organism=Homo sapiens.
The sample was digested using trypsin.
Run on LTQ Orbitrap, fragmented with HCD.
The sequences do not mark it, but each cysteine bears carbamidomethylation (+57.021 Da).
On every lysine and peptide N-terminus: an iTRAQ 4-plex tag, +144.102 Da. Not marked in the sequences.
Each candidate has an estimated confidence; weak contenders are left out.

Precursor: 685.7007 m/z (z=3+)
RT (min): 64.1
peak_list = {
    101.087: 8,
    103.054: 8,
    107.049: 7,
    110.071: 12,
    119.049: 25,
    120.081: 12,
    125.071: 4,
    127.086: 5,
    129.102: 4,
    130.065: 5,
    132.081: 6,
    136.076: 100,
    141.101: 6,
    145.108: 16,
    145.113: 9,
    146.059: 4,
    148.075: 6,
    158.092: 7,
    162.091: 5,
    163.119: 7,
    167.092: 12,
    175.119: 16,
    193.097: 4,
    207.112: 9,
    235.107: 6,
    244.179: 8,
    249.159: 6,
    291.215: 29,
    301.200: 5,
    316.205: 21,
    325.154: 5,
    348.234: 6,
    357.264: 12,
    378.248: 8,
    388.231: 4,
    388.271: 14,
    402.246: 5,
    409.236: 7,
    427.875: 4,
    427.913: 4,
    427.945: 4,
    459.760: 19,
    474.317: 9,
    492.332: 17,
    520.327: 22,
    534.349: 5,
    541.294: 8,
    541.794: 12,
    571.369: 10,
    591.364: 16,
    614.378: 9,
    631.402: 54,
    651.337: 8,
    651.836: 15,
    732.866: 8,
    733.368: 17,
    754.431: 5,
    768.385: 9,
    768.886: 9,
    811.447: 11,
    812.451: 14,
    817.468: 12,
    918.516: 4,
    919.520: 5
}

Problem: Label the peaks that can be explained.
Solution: 175.119 = y(1) +R, 534.349 = y(3) +SK, 631.402 = y(4) +P, 316.205 = y(4)^2, 817.468 = y(6) +GE, 409.236 = y(6)^2, 918.516 = y(7) +T, 459.760 = y(7)^2, 541.294 = y(8)^2 +Y, 651.337 = y(10)^2 +GY, 732.866 = y(11)^2 +Y, 768.385 = y(12)^2 +A, 244.179 = b(1) +V, 357.264 = b(2) +L, 520.327 = b(3) +Y, 591.364 = b(4) +A, 754.431 = b(5) +Y, 811.447 = b(6) +G, 158.092 = y(1)-NH3, 614.378 = y(4)-NH3, 492.332 = a(3), 207.112 = internal YA-CO, 235.107 = internal YA, 136.076 = imm Y, 768.886 = y(12)^2 13C, 919.520 = y(7) 13C

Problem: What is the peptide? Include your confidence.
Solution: VLYAYGYYTGEPSKR, very high, 99%

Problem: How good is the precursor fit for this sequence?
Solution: Theory gives m/z 685.6978; the error is then +4.2 ppm.